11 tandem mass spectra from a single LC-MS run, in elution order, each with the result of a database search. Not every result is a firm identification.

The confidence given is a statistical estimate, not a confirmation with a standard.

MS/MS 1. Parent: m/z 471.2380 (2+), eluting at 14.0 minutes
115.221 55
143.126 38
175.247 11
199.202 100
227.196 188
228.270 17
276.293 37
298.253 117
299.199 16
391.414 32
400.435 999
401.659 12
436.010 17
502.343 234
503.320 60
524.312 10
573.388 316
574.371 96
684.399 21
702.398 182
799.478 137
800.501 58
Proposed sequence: AAPEAPETR
How sure: possible
Measured neutral mass: 940.461 Da
Identified fragments: no ion series assigned

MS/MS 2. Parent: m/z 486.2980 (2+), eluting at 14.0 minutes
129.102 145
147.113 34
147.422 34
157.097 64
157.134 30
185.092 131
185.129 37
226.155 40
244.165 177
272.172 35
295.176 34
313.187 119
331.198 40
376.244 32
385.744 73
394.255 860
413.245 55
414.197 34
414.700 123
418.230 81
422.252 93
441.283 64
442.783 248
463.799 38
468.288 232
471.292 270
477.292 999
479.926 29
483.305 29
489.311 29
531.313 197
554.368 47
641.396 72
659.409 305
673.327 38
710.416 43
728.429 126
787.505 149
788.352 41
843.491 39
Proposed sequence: SPKKISSPK
How sure: confident
Mods: none | Formula: C43H78N12O13 | Theoretical neutral mass: 970.5811 Da | Measured neutral mass: 970.581 Da | Order taken from the database: none
Identified fragments: 477.292 [precursor-H2O^2] | 394.255 [y7^2] | 659.409 [y6] | 442.783 [y8^2] | 531.313 [y5] | 244.165 [y2] | 787.505 [y7] | 129.102 [y1-H2O] | 185.092 [b2] | 728.429 [b7] | 313.187 [b3] | 418.230 [y4] | 385.744 [y7-NH3^2] | 641.396 [b6] | 157.097 [a2] | 441.283 [b4] | 413.245 [b8^2] | 554.368 [b5] | 710.416 [b7-H2O] | 226.155 [y2-H2O] | 331.198 [y3] | 147.113 [y1] | 295.176 [b3-H2O]

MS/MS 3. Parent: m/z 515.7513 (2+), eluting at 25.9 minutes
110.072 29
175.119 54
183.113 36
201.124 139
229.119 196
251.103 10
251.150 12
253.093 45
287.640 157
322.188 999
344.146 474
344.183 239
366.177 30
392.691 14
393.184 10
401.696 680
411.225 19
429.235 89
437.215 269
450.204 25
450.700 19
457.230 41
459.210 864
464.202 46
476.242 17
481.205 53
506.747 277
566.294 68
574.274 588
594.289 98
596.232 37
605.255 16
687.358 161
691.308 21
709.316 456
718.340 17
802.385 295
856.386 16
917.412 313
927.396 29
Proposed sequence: IDDLHDFR
How sure: confident
Mods: none | Formula: C45H67N13O15 | Theoretical neutral mass: 1029.4880 Da | Measured neutral mass: 1029.488 Da | Order taken from the database: none
Identified fragments: 322.188 [y2] | 459.210 [y7^2] | 401.696 [y6^2] | 574.274 [y4] | 344.146 [b3] | 709.316 [b6] | 917.412 [y7] | 802.385 [y6] | 506.747 [precursor-H2O^2] | 437.215 [y3] | 344.183 [y5^2] | 229.119 [b2] | 687.358 [y5] | 287.640 [y4^2] | 201.124 [a2] | 594.289 [b5] | 429.235 [a4] | 566.294 [a5] | 175.119 [y1] | 481.205 [DDLH internal] | 253.093 [HD internal] | 457.230 [b4] | 366.177 [DLH internal] | 110.072 [imm H] | 450.204 [y7-H2O^2] | 691.308 [b6-H2O] | 450.700 [y7-NH3^2] | 856.386 [b7] | 392.691 [y6-H2O^2] | 251.150 [LH internal] | 393.184 [y6-NH3^2]

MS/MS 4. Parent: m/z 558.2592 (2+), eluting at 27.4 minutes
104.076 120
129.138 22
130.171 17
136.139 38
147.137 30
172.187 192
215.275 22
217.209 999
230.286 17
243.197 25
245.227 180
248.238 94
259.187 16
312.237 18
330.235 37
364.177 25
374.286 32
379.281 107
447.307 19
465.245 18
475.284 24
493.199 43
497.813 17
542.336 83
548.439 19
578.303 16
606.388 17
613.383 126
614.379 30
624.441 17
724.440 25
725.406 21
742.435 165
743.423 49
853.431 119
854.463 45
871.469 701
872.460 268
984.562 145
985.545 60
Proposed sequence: MIEEAYMTK
How sure: possible
Measured neutral mass: 1114.504 Da
Identified fragments: no ion series assigned

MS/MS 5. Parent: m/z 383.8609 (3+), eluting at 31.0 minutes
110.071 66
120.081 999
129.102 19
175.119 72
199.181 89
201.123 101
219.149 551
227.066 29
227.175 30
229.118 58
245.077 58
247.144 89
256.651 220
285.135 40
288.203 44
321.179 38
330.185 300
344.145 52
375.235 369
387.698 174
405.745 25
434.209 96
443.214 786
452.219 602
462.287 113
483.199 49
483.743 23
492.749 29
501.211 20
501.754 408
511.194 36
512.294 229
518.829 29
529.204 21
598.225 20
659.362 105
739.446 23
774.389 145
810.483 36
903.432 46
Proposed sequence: FVEDFHSLR
How sure: confident
Mods: none | Formula: C53H76N14O15 | Theoretical neutral mass: 1148.5615 Da | Measured neutral mass: 1148.561 Da | Order taken from the database: none
Identified fragments: 120.081 [imm F] | 443.214 [y7-H2O^2] | 452.219 [y7^2] | 219.149 [a2] | 501.754 [y8^2] | 375.235 [y3] | 330.185 [y5^2] | 512.294 [y4] | 256.651 [y4^2] | 387.698 [y6^2] | 774.389 [y6] | 659.362 [y5] | 201.123 [SL internal] | 247.144 [b2] | 175.119 [y1] | 110.071 [imm H] | 245.077 [ED internal] | 229.118 [VE internal] | 344.145 [VED internal] | 903.432 [y7] | 288.203 [y2] | 285.135 [FH internal] | 321.179 [y5-H2O^2] | 492.749 [y8-H2O^2] | 227.066 [ED-H2O internal] | 529.204 [EDFH internal]

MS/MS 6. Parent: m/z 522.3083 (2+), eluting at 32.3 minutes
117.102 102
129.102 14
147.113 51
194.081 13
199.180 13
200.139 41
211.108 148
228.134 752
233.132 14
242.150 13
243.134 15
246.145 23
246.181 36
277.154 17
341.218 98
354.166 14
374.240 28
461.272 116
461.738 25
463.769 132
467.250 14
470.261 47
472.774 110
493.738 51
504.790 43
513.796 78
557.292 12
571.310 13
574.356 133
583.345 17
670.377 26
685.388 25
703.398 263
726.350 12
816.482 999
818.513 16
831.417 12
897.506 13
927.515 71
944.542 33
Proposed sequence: VQLELSQVK
How sure: confident
Mods: none | Formula: C46H82N12O15 | Theoretical neutral mass: 1042.6023 Da | Measured neutral mass: 1042.602 Da | Order taken from the database: none
Identified fragments: 816.482 [y7] | 228.134 [b2] | 703.398 [y6] | 211.108 [b2-NH3] | 574.356 [y5] | 463.769 [y8-H2O^2] | 461.272 [y4] | 472.774 [y8^2] | 341.218 [b3] | 513.796 [precursor-NH3^2] | 927.515 [y8-NH3] | 147.113 [y1] | 470.261 [b4] | 200.139 [a2] | 246.181 [y2] | 944.542 [y8] | 374.240 [y3] | 670.377 [b6] | 685.388 [y6-H2O] | 583.345 [b5] | 243.134 [LE internal] | 129.102 [y1-H2O] | 897.506 [b8] | 242.150 [QL internal]

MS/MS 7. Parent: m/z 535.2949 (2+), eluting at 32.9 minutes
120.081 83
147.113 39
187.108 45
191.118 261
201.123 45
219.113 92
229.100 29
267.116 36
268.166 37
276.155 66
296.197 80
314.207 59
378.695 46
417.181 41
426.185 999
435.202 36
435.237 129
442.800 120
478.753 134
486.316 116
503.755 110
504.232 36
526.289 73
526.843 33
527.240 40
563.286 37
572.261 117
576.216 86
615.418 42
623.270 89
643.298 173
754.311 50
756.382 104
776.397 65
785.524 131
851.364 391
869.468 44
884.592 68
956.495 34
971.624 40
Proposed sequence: LSLLAHMER
How sure: confident
Mods: none | Formula: C46H80N14O13S | Theoretical neutral mass: 1068.5750 Da | Measured neutral mass: 1068.575 Da | Order taken from the database: M7-R9
Identified fragments: 643.298 [y5] | 478.753 [y8^2] | 435.237 [y7^2] | 572.261 [y4] | 756.382 [y6] | 296.197 [b3-H2O] | 526.289 [precursor-H2O^2] | 314.207 [b3] | 378.695 [y6^2] | 201.123 [b2] | 869.468 [y7] | 435.202 [y3] | 956.495 [y8]

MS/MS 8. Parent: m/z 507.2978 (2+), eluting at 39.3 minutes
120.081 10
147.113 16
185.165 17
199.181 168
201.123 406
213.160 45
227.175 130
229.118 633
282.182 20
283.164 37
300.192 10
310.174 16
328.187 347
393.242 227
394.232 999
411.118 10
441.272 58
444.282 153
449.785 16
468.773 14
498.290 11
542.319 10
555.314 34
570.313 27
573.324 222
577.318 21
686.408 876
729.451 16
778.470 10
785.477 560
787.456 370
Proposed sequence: DLVLEPSLK
How sure: confident
Mods: none | Formula: C46H80N10O15 | Theoretical neutral mass: 1012.5805 Da | Measured neutral mass: 1012.581 Da | Order taken from the database: P6-L8
Identified fragments: 686.408 [y6] | 229.118 [b2] | 785.477 [y7] | 201.123 [a2] | 328.187 [b3] | 393.242 [y7^2] | 573.324 [y5] | 444.282 [y4] | 441.272 [b4] | 213.160 [LV internal] | 555.314 [y5-H2O] | 570.313 [b5] | 185.165 [LV-CO internal] | 310.174 [b3-H2O] | 147.113 [y1] | 449.785 [y8^2] | 498.290 [precursor-H2O^2] | 300.192 [a3] | 542.319 [a5]

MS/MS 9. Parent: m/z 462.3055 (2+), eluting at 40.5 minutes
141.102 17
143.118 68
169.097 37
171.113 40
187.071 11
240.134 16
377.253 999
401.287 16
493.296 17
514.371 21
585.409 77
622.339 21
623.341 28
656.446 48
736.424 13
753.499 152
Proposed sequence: AVPAALILR
How sure: confident
Mods: none | Formula: C43H78N12O10 | Theoretical neutral mass: 922.5964 Da | Measured neutral mass: 922.596 Da | Order taken from the database: A1-V2, I7-R9
Identified fragments: 377.253 [y7^2] | 753.499 [y7] | 585.409 [y5] | 143.118 [a2] | 656.446 [y6] | 171.113 [b2] | 169.097 [PA internal] | 514.371 [y4] | 141.102 [PA-CO internal] | 401.287 [y3] | 240.134 [PAA internal]

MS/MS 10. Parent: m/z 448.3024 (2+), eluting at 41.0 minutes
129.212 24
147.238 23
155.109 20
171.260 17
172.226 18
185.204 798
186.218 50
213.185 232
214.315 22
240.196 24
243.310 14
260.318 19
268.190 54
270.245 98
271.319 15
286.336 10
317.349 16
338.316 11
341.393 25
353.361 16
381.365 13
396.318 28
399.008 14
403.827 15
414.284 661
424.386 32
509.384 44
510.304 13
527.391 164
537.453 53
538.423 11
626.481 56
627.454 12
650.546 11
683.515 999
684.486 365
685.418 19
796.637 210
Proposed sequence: VLGVLPGIK
How sure: possible
Measured neutral mass: 894.590 Da
Identified fragments: no ion series assigned

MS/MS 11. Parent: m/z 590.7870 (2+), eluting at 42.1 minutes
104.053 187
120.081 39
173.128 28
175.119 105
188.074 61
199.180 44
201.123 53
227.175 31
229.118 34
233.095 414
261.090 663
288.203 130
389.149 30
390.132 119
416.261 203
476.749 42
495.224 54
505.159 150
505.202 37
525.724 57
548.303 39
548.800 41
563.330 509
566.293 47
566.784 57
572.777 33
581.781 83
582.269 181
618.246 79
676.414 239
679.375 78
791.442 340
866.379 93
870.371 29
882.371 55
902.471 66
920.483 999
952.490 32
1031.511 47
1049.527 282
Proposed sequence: MEEDLFQLR
How sure: confident
Mods: none | Formula: C51H81N13O17S | Theoretical neutral mass: 1179.5594 Da | Measured neutral mass: 1179.559 Da | Order taken from the database: none
Identified fragments: 920.483 [y7] | 261.090 [b2] | 563.330 [y4] | 233.095 [a2] | 791.442 [y6] | 1049.527 [y8] | 676.414 [y5] | 416.261 [y3] | 104.053 [imm M] | 582.269 [precursor-NH3^2] | 505.159 [b4] | 288.203 [y2] | 390.132 [b3] | 175.119 [y1] | 581.781 [precursor-H2O^2] | 618.246 [b5] | 902.471 [y7-H2O] | 201.123 [DL-CO internal] | 1031.511 [y8-H2O] | 120.081 [imm F] | 229.118 [DL internal]

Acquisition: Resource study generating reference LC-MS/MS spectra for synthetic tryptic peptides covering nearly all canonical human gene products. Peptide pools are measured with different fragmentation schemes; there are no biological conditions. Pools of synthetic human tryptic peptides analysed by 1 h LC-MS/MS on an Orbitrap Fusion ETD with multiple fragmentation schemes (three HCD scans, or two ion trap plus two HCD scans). Conditions of this sample: run type: standard. The fragments were produced by HCD. The sample consists of synthetic peptides.